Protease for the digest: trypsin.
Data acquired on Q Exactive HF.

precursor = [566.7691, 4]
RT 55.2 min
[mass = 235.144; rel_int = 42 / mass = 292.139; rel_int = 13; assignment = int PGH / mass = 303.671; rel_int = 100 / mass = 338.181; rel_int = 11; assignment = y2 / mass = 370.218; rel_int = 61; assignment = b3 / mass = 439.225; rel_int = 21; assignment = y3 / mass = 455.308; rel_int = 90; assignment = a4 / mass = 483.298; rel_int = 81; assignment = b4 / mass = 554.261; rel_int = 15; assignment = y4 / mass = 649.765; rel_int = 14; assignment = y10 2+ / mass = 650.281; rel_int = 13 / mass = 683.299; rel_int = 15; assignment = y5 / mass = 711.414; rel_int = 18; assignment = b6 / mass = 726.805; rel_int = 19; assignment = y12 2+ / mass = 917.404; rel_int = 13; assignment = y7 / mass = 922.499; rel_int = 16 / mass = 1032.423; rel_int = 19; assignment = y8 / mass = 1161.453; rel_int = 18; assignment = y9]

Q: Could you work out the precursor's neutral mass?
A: Computed: 2263.047 Da. Method: (m/z − 1.00728) × 4.

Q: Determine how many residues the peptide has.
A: 19 residues in total.

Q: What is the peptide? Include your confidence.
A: RVNILDTPGHEDFSEDTYR (confidence 0.99)

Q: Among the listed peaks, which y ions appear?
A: y2, y3, y4, y5, y7, y8, y9, y10 and y12.

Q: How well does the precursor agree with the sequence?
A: The calculated m/z is 566.7699, so the error is -1.4 ppm.